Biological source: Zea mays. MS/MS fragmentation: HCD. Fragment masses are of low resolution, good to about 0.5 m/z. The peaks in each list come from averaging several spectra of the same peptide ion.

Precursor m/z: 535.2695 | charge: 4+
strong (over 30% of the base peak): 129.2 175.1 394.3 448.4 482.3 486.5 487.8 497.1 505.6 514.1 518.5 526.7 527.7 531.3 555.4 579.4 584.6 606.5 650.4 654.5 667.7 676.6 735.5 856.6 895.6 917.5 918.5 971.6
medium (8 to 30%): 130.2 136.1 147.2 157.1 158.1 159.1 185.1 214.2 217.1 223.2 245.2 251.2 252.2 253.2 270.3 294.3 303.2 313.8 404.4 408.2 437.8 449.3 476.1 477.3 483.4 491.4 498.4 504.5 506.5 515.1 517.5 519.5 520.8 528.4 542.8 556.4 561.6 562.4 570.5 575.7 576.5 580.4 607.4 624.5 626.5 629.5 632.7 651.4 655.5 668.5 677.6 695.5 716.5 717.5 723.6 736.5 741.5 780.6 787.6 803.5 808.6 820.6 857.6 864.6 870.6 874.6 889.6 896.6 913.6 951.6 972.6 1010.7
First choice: LRPDFSSNHLPSHAMSSVR, firm
Mods: none; Elemental formula: C91H144N30O28S; Theoretical neutral mass: 2137.0487 Da; Residues the ladder does not order: L1-R2, P3-D4, S16-V18
Interpreted peaks:
- y_1-NH3, 158.1
- y_1, 175.1
- b_2-NH3, 253.2
- b_2, 270.3
- y_7++, 394.3
- y_4, 448.4
- y_4 13C, 449.3
- b_4, 482.3
- b_4 13C, 483.4
- y_9++, 486.5
- b_13+++, 497.1
- y_10++, 542.8
- y_5, 579.4
- y_5 13C, 580.4
- b_10++, 584.6
- b_5, 629.5
- y_6, 650.4
- y_6 13C, 651.4
- b_12++, 676.6
- b_6, 716.5
- b_14++, 780.6
- y_7, 787.6
- b_7, 803.5
- y_8, 874.6
- b_8, 917.5
- b_8 13C, 918.5
- y_9, 971.6
- y_9 13C, 972.6